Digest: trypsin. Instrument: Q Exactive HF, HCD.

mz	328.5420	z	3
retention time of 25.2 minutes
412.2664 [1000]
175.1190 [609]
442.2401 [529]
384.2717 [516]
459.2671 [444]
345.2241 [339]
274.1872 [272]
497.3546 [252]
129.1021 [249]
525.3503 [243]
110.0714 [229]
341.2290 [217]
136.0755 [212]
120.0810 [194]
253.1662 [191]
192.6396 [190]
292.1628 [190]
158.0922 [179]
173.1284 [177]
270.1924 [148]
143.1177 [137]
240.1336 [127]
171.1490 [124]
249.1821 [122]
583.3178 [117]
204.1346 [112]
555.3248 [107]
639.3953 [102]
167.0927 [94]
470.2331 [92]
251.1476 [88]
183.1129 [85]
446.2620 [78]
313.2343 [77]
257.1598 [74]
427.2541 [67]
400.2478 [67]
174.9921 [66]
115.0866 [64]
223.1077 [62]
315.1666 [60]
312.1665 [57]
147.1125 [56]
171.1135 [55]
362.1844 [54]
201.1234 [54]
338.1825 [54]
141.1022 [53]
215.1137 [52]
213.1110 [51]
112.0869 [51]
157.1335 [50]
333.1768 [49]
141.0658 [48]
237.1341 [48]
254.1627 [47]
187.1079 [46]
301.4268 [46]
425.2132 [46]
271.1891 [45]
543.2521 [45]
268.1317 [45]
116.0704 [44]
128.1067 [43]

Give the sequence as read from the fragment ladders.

Precursor record: m/z 328.5420 | charge 3+ | neutral mass 982.604 Da.

y series read C-terminus first; origin at water plus a proton (19.018):
y1 175.1190: +156.1012 = R
y2 274.1872: +99.0682 = V
y3 345.2241: +71.0369 = A
y4 459.2671: +114.0430 = N
How far from the last y ion to MH+? 524.34 = an open gap

Series: b; read from: N-terminus; start: a proton (1.007):
b2 270.1924: +269.1851 = possibly L/I + R
b3 341.2290: +71.0366 = A
b4 412.2664: +71.0374 = A
b5 525.3503: +113.0839 = L/I
b6 639.3953: +114.0450 = N
From the final b ion to the whole peptide (MH+ minus water): 326.21 = an open gap

Together the steps give <269.1851>AALNAVR, with each open stretch written as its mass. Leu and Ile weigh the same, so both are written L.

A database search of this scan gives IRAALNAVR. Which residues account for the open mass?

IR weighs 269.185, for the gap of 269.1851.
Total: 982.604 Da calculated, 982.604 Da from the precursor.

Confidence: secure
Peak identities: 112.0869 (imm(R-17)), 143.1177 (int. AV-28), 158.0922 (y1-17), 171.1135 (int. AV), 175.1190 (y1), 253.1662 (b2-17), 257.1598 (y2-17), 270.1924 (b2), 274.1872 (y2), 313.2343 (a3), 341.2290 (b3), 345.2241 (y3), 384.2717 (a4), 412.2664 (b4), 427.2541 (y8-17^2+), 442.2401 (y4-17), 459.2671 (y4), 497.3546 (a5), 525.3503 (b5), 555.3248 (y5-17), 639.3953 (b6)